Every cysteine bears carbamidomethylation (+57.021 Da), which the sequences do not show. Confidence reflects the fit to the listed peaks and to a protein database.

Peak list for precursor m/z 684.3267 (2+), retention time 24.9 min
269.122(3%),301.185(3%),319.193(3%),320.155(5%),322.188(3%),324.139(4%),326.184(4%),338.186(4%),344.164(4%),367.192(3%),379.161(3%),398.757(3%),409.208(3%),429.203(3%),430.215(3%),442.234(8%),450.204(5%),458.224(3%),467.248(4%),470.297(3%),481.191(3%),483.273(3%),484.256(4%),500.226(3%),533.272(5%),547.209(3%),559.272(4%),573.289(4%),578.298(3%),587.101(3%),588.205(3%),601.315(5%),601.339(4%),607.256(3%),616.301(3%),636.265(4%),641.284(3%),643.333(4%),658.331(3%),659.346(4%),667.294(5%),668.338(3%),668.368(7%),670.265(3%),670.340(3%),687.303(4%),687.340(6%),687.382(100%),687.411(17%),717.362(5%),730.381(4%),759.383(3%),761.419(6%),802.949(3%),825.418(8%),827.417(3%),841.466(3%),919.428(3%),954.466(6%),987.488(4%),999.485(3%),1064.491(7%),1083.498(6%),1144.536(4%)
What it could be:
1. ANVEEPM[Oxidation]VYATK (prob. 90%)
Molecular formula: C59H94N14O21S
Mass error: -3.7 ppm
Backbone bonds with an ion: 4 of 11
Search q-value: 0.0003
Neutral mass: 1366.639 Da
Fragment assignments: 319.193 (y3) | 825.418 (y7) | 954.466 (y8) | 1083.498 (y9) | 301.185 (y3-H2O) | 761.419 (y7-CH4SO)

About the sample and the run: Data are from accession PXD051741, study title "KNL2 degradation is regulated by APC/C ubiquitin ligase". Derived from Arabidopsis thaliana. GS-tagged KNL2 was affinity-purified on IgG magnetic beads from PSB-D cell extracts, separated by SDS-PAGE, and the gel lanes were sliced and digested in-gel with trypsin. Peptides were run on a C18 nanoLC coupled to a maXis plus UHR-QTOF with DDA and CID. Sample conditions: extract: IgG bead affinity purification, in-gel tryptic digest. The protease here was trypsin. Note that the instrument was maXis.